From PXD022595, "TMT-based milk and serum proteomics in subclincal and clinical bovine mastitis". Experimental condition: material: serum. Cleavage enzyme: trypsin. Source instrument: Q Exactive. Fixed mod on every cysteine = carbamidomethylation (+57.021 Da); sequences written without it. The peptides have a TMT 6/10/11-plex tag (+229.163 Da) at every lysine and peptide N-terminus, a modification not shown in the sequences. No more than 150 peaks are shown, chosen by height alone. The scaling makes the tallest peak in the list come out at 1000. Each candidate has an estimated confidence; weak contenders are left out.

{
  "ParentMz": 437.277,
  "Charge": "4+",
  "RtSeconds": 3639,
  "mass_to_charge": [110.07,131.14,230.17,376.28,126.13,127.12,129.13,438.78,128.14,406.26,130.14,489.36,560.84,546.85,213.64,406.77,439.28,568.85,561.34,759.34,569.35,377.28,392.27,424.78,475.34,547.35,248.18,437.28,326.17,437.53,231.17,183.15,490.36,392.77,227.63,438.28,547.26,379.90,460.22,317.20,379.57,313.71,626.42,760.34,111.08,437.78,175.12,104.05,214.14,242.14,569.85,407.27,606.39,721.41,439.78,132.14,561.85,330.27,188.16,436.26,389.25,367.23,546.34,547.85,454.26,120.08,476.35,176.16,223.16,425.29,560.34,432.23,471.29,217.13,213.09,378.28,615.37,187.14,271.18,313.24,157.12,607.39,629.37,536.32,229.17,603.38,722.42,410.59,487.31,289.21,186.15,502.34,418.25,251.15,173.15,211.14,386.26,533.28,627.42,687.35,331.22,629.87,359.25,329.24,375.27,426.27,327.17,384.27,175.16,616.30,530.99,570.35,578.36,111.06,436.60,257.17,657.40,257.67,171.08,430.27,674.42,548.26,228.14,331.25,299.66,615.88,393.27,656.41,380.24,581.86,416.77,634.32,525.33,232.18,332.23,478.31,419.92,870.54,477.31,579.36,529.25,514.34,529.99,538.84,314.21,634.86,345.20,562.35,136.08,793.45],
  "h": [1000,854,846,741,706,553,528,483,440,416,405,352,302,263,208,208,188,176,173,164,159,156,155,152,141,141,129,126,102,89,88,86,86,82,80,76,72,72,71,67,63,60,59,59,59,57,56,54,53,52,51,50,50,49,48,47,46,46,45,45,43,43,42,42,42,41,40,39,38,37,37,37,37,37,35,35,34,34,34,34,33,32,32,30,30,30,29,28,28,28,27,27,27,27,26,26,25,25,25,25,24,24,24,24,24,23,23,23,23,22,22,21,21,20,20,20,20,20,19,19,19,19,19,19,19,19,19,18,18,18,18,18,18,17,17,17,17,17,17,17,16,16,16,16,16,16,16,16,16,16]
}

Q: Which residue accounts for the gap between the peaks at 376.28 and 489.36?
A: The interval measures 113.08 and matches leucine or isoleucine (L/I), residue mass 113.08.

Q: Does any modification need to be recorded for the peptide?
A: Nope.

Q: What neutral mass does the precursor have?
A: With 1.00728 as the proton mass, (m/z − 1.00728) × 4 = 1745.079 Da.

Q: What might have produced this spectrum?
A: TSTKPFHLK (confident)

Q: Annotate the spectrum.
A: 110.07 [imm(H)]; 131.14 [tag reporter]; 230.17 [whole tag]; 376.28 [y1]; 126.13 [tag reporter]; 127.12 [tag reporter]; 129.13 [tag reporter]; 128.14 [tag reporter]; 130.14 [tag reporter]; 489.36 [y2]; 560.84 [b6++]; 561.34 [b6++ isotope]; 377.28 [y1 isotope]; 231.17 [whole tag isotope]; 490.36 [y2 isotope]; 313.71 [y3++]; 626.42 [y3]; 111.08 [imm(H) isotope]; 132.14 [tag reporter isotope]; 561.85 [b6++ 2nd isotope]; 546.34 [int STK]; 120.08 [imm(F)]; 378.28 [y1 2nd isotope]; 629.37 [b7++]; 487.31 [b5++]; 418.25 [b2]; 627.42 [y3 isotope]; 331.22 [b1]; 629.87 [b7++ isotope]; 359.25 [y1-NH3]; 430.27 [b4-NH3++]; 656.41 [y7-NH3++]; 232.18 [whole tag 2nd isotope]; 419.92 [b7+++]; 870.54 [y5]; 314.21 [y3++ isotope]; 562.35 [b6++ 3rd isotope]

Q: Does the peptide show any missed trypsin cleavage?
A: No.

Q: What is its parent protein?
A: Factor XIIa inhibitor (P50448), residues 282 to 290; number of other genes with the same peptide: 1.